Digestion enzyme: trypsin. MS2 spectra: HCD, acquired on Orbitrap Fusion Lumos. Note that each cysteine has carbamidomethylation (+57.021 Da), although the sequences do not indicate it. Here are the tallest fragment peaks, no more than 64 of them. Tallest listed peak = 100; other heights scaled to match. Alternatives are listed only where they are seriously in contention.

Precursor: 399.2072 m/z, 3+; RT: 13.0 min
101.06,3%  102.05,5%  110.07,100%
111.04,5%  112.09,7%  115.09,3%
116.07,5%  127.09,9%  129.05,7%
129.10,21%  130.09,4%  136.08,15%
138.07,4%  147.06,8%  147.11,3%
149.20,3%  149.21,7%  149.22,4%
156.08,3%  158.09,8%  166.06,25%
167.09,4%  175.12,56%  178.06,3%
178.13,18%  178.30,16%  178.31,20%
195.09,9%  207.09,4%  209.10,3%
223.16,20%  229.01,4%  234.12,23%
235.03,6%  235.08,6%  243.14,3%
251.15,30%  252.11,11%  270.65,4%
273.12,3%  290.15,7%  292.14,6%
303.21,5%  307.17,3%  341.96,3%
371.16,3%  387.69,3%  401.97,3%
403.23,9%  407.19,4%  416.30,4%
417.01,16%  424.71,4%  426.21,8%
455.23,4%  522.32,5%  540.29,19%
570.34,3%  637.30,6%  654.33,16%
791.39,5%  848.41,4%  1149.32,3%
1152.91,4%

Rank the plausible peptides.
- LHPGHNHLDR | 99%

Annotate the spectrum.
| m/z | ion |
|---|---|
| 110.07 | immonium H |
| 112.09 | immonium R-NH3 |
| 158.09 | y1-NH3+ |
| 167.09 | internal-GH-CO |
| 175.12 | y1+ |
| 195.09 | internal-GH |
| 223.16 | a2+ |
| 251.15 | b2+ |
| 252.11 | internal-HN |
| 270.65 | y4++ |
| 273.12 | y2-NH3+ |
| 290.15 | y2+ |
| 292.14 | internal-HPG |
| 387.69 | y6-NH3++ |
| 403.23 | y3+ |
| 424.71 | y7++ |
| 540.29 | y4+ |
| 637.30 | y5-NH3+ |
| 654.33 | y5+ |
| 791.39 | y6+ |
| 848.41 | y7+ |

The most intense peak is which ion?
m/z 110.07, ion immonium H, the immonium ion of histidine.

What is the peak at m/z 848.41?
The ion y7+ gives the peak at m/z 848.41; it corresponds to the last 7 residues (GHNHLDR), charge 1+.